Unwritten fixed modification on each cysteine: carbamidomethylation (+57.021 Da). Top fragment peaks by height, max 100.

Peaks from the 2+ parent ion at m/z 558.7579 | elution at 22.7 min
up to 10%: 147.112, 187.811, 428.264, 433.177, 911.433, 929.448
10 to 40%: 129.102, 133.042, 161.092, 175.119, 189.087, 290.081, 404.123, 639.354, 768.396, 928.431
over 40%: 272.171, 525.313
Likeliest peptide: TSCENPGVPR
Reliability: almost certain
Calculated monoisotopic mass: 1115.5030 Da; Error: -1.5 ppm; Bond coverage: 7 of 9; Neutral mass: 1115.501 Da; Order taken from the database: T1-S2, G7-V8
Ion assignments: 175.119 y1 | 272.171 y2 | 428.264 y4 | 525.313 y5 | 639.354 y6 | 768.396 y7 | 928.431 y8 | 189.087 b2 | 161.092 a2 | 290.081 int CE | 404.123 int CEN | 133.042 imm(C(cam))

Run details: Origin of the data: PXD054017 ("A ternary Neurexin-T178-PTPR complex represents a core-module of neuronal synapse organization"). The study's record names Mus musculus and Rattus norvegicus. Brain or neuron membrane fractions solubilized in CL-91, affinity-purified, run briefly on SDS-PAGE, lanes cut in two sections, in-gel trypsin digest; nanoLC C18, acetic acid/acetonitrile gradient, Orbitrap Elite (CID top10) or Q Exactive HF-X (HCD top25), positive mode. Enzyme used for proteolysis: trypsin.